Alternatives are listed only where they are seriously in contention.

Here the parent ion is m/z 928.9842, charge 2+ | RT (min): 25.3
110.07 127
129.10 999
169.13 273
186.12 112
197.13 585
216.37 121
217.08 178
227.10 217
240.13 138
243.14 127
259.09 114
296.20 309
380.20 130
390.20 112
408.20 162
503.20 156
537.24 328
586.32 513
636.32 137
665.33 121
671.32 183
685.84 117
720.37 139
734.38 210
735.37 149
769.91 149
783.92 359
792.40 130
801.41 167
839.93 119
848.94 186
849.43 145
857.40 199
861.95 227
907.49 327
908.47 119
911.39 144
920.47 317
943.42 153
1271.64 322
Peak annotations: 390.20 y4; 586.32 y6; 408.20 b4; 537.24 b5; 665.33 b6; 943.42 b8; 1271.64 b11; 636.32 b11²⁺; 734.38 b13²⁺; 783.92 b14²⁺; 129.10 a2; 243.14 a3; 380.20 a4; 920.47 precursor-NH3²⁺; 169.13 int. PV-CO; 197.13 int. PV; 296.20 int. PVV; 110.07 immonium H
Best hit: GVNHEKYDKSLPVVSNA 0.90
Elemental formula: C81H129N23O27 | Precursor error: +5.9 ppm | Share of listed intensity explained: 60% | Bond coverage: 7 of 16 | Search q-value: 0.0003 | Neutral mass: 1855.954 Da

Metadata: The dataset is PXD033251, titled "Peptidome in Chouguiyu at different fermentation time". The material is from Siniperca chuatsi. Prep note: protease digestion skipped. Note that the data were acquired on Q Exactive HF with HCD fragmentation.